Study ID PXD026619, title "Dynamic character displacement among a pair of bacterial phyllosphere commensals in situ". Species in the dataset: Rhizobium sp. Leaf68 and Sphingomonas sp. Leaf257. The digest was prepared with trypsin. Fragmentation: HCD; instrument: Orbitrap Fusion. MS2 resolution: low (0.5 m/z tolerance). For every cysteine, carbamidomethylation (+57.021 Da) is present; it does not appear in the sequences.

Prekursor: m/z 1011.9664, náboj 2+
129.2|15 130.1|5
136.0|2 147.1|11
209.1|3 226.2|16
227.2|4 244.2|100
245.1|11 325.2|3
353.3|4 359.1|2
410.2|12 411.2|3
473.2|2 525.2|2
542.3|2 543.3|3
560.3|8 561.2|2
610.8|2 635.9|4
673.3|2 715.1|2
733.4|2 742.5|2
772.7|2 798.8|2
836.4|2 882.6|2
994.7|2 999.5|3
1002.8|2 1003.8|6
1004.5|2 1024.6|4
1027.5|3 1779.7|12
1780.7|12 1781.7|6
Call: [Gln->pyro-Glu]-QAGLGMPDRDYYLSNDPK [50%]; else [Gln->pyro-Glu]-QAGLGMPDRDYYISNDPK [50%]
Fragment ions (best match): 129.2 -> y1-H2O, 136.0 -> imm. Y, 147.1 -> y1, 226.2 -> y2-H2O, 244.2 -> y2, 325.2 -> a4, 353.3 -> b4, 359.1 -> y3, 410.2 -> b5, 411.2 -> b5 M+1, 473.2 -> y4, 543.3 -> y5-NH3, 560.3 -> y5, 561.2 -> y5 M+1, 635.9 -> y10++, 673.3 -> y6, 836.4 -> y7, 999.5 -> y8, 1024.6 -> b10, 1779.7 -> b16, 1780.7 -> b16 M+1